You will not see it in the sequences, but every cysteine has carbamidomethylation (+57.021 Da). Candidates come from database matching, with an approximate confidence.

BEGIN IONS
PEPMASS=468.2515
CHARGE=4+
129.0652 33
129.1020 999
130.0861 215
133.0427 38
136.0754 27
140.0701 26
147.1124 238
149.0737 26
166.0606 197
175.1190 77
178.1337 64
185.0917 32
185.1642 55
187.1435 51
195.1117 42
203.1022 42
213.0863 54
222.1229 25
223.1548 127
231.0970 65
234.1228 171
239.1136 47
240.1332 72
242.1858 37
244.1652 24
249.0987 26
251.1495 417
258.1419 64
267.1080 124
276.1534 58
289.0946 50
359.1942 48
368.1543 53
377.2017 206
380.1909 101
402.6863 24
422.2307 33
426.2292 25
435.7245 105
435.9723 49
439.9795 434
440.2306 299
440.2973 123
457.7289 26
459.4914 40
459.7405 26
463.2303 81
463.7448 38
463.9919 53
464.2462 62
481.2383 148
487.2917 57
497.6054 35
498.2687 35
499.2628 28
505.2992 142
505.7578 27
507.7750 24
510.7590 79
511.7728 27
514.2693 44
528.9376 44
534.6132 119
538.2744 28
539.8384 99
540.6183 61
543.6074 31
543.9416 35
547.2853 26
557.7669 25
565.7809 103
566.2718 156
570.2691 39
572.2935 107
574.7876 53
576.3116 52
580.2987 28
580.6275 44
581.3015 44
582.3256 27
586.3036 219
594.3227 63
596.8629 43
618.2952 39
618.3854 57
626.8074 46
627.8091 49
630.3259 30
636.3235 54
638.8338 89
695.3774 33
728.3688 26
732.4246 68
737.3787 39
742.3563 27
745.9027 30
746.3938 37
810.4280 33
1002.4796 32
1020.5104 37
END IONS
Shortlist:
  LHETLKQCQNLKTEK: 0.99
Modifications: only the fixed ones; Elemental formula: C79H136N24O26S; Intensity explained: 71%; Bond coverage: 14 of 14; Protein: Nuclear mitotic apparatus protein 1 (Numa1, E9Q7G0); Organism: Mus musculus; Precursor neutral mass: 1868.977 Da; Order not fixed by the main ion series: none
Assignments:
- y1-H2O, 129.1020
- y1-NH3, 130.0861
- immonium C(cam), 133.0427
- y1, 147.1124
- ET-CO internal, 203.1022
- ET-H2O internal, 213.0863
- a2, 223.1548
- ET internal, 231.0970
- HE-CO internal, 239.1136
- LK internal, 242.1858
- HE-H2O internal, 249.0987
- b2, 251.1495
- y2-H2O, 258.1419
- HE internal, 267.1080
- y2, 276.1534
- QC internal, 289.0946
- y3-H2O, 359.1942
- HET internal, 368.1543
- y3, 377.2017
- b3, 380.1909
- y7-NH3 2+, 422.2307
- y10 3+, 426.2292
- y14 4+, 439.9795
- y14 4+ isotope, 440.2306
- b4-H2O, 463.2303
- precursor-H2O 4+, 463.7448
- precursor-NH3 4+, 463.9919
- precursor-NH3 4+ isotope, 464.2462
- b4, 481.2383
- y4-H2O, 487.2917
- y12 3+, 497.6054
- y4, 505.2992
- b8 2+, 505.7578
- y8 2+, 510.7590
- y13 3+, 540.6183
- y9-H2O 2+, 565.7809
- y9-NH3 2+, 566.2718
- y9 2+, 574.7876
- b5-H2O, 576.3116
- y14 3+, 586.3036
- b5, 594.3227
- b10-NH3 2+, 618.2952
- y5, 618.3854
- b10 2+, 626.8074
- y10-NH3 2+, 630.3259
- y10 2+, 638.8338
- y11 2+, 695.3774
- y6, 732.4246
- y12-NH3 2+, 737.3787
- y12 2+, 745.9027
- y12 2+ isotope, 746.3938
- y13 2+, 810.4280
- y8, 1020.5104

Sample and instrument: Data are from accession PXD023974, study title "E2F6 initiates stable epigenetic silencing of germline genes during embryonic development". The sample derives from Mus musculus. Recorded for this sample: strain: E14TG2a embryonic stem cells; material: nuclear extract; genotype: 3xHA-E2F6 expressing; treatment: anti-HA immunoprecipitation. Analysis was carried out on Q Exactive Plus.